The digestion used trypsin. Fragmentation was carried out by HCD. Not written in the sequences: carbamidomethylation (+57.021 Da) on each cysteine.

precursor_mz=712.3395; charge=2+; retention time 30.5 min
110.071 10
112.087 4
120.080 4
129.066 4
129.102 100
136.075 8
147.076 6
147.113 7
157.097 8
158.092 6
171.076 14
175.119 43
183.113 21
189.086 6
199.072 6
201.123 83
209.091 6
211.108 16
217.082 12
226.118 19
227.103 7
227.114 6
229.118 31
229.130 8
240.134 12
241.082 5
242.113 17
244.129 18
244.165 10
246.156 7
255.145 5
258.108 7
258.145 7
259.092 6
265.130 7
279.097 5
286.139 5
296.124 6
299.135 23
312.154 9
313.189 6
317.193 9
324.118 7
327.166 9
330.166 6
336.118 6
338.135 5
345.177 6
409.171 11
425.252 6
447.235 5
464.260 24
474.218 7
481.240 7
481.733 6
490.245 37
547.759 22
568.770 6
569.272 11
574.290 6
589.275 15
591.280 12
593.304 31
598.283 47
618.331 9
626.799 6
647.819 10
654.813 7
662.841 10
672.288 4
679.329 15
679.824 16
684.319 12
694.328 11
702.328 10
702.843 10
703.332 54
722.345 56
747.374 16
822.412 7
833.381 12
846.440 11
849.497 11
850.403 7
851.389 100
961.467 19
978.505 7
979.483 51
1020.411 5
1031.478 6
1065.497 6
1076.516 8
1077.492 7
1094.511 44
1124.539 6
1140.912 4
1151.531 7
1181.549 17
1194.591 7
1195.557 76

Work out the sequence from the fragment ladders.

The neutral mass calculated from the precursor m/z 712.3395 and charge 2+ is 1422.664 Da.

The y-ion series, read from the C-terminus, with a start of 19.018 (water plus a proton):
y1 175.119: +156.101 = R
y2 246.156: +71.037 = A
y3 317.193: +71.037 = A
y4 464.260: +147.067 = F
y5 593.304: +129.044 = E
y6 722.345: +129.041 = a mass that would fit E
y7 851.389: +129.044 = E
y8 979.483: +128.094 = K
y9 1094.511: +115.028 = D
y10 1195.557: +101.046 = T
Spacing between the final y ion and MH+: 228.11 = a gap that fits D + L/I, or E + V (order open)

b series, N-terminal end first, starting from the mass of a proton (1.007):
b2 229.118: +228.111 = a gap that fits D + L/I, or E + V, or M + P (order open)
b3 330.166: +101.048 = T
b(n) 702.328: +372.162 = a mass that would fit W + W

So far the sequence reads <gap 228.111>TDKE<gap 129.041>EFAAR, with masses in place of the unread parts.

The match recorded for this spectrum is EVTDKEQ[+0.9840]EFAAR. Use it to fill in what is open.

228.111 Da is EV, whose residues add up to 228.111.
129.041 Da is Q[+0.9840], whose residues add up to 129.043.
Total: 1422.663 Da calculated, 1422.664 Da from the precursor.

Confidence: 0.99
Fragment assignments:
R-17 immonium	112.09
F immonium	120.08
y1-17	158.09
y1	175.12
TD-28 internal	189.09
TD-18 internal	199.07
a2	201.12
b2-18	211.11
TD internal	217.08
b2	229.12
y2-17	229.13
KE-18 internal	240.13
EQ[+0.9840]-18 internal	241.08
DK internal	244.13
y2	246.16
KE internal	258.15
EQ[+0.9840] internal	259.09
b3-18	312.15
y3	317.19
TDK-18 internal	327.17
b3	330.17
TDK internal	345.18
y4-17	447.24
y4	464.26
TDKE internal	474.22
y8-18^2	481.24
y8-17^2	481.73
y8^2	490.25
y9^2	547.76
y10-18^2	589.28
y5	593.30
y10^2	598.28
y11^2	647.82
b6-18	684.32
b6	702.33
parent-18^2	703.33
y6	722.35
y7-18	833.38
y7	851.39
y8-18	961.47
y8	979.48
y9-17	1077.49
y9	1094.51
y10	1195.56